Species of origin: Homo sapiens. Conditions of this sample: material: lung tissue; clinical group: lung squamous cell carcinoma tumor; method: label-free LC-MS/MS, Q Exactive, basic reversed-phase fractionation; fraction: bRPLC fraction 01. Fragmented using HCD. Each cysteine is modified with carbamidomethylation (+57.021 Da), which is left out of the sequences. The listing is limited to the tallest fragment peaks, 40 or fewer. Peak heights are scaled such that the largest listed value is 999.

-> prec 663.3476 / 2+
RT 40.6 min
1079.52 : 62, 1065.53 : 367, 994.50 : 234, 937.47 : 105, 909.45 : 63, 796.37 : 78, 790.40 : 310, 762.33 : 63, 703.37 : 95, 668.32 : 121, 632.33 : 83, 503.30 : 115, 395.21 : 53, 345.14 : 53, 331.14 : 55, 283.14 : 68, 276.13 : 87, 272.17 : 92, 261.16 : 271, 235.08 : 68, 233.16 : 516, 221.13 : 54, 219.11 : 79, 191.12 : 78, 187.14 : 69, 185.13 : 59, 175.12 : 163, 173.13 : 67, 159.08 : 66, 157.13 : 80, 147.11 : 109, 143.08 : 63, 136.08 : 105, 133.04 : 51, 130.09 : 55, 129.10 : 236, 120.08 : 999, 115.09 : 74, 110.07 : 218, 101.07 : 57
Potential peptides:
1. IFAGFSAESLAGR, 99%
PTMs: none
Chemical formula: C60H92N16O18
Theoretical neutral mass: 1324.6776 Da
Mass error: +2.3 ppm
Source protein: Acetyl-coenzyme A synthetase 2-like, mitochondrial (ACSS1, Q9NUB1)
Taxon: Homo sapiens
Residues whose order the peaks leave open: I1-F2, S9-G12
Assigned peaks: imm(F) 120.08, a2 233.16, y11 1065.53, y8 790.40, b2 261.16, y10 994.50, y1 175.12, y5 503.30, y9 937.47, y7 703.37, int. FAG 276.13, y6 632.33, int. LA-CO 157.13, int. FA 219.11, int. FA-CO 191.12, int. SA 159.08, int. LA 185.13